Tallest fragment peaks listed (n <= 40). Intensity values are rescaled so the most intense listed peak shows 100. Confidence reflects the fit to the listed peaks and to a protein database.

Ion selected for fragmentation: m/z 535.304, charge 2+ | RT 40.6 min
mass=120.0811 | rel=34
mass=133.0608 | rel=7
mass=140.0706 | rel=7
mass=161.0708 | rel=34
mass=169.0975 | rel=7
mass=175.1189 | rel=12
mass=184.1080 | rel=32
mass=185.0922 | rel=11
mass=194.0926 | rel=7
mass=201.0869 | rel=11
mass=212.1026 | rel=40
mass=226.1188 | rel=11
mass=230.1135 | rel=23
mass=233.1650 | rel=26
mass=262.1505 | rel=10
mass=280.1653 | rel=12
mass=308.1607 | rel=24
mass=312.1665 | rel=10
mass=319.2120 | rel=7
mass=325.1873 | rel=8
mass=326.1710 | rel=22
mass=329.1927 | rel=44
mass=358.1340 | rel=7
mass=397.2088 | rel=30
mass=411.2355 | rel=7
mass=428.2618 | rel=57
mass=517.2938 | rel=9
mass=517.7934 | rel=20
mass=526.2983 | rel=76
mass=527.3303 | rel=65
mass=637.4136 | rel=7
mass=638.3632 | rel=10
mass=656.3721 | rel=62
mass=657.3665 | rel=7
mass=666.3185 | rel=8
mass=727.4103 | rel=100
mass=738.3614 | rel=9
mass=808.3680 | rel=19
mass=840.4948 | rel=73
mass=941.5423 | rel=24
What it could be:
  QTLAEVVGPR: 99%
Modified residues: none
Monoisotopic mass: 1068.5928 Da
Intensity explained: 68%
Bond coverage: 8 of 9
From protein: Cell division protein FtsA (ftsA, A0A2K8U3F7)
Residues: 291-300
Order not shown by the fragments: G8-P9
Assigned peaks:
mass=120.0811 | rel=34 | ion=?
mass=133.0608 | rel=7 | ion=?
mass=140.0706 | rel=7 | ion=?
mass=161.0708 | rel=34 | ion=?
mass=169.0975 | rel=7 | ion=?
mass=175.1189 | rel=12 | ion=y1
mass=184.1080 | rel=32 | ion=?
mass=185.0922 | rel=11 | ion=?
mass=194.0926 | rel=7 | ion=?
mass=201.0869 | rel=11 | ion=int AE
mass=212.1026 | rel=40 | ion=b2-H2O
mass=226.1188 | rel=11 | ion=?
mass=230.1135 | rel=23 | ion=b2
mass=233.1650 | rel=26 | ion=?
mass=262.1505 | rel=10 | ion=?
mass=280.1653 | rel=12 | ion=?
mass=308.1607 | rel=24 | ion=?
mass=312.1665 | rel=10 | ion=y3-NH3
mass=319.2120 | rel=7 | ion=?
mass=325.1873 | rel=8 | ion=b3-H2O
mass=326.1710 | rel=22 | ion=b3-NH3
mass=329.1927 | rel=44 | ion=y3
mass=358.1340 | rel=7 | ion=?
mass=397.2088 | rel=30 | ion=b4-NH3
mass=411.2355 | rel=7 | ion=y4-NH3
mass=428.2618 | rel=57 | ion=y4
mass=517.2938 | rel=9 | ion=?
mass=517.7934 | rel=20 | ion=?
mass=526.2983 | rel=76 | ion=precursor-H2O^2
mass=527.3303 | rel=65 | ion=y5
mass=637.4136 | rel=7 | ion=?
mass=638.3632 | rel=10 | ion=y6-H2O
mass=656.3721 | rel=62 | ion=y6
mass=657.3665 | rel=7 | ion=?
mass=666.3185 | rel=8 | ion=?
mass=727.4103 | rel=100 | ion=y7
mass=738.3614 | rel=9 | ion=?
mass=808.3680 | rel=19 | ion=?
mass=840.4948 | rel=73 | ion=y8
mass=941.5423 | rel=24 | ion=y9

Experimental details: The sample originates from Candidatus Thiodictyon syntrophicum str. Cad16. Recorded for this sample: strain: Cad16T; genome: GCA_002813775.1; material: cells from in situ dialysis bag culture; medium: autotrophic Pfennig's medium II; setting: Lake Cadagno chemocline, in situ. Proteins were subjected to digestion with trypsin. Measured on Q Exactive (HCD).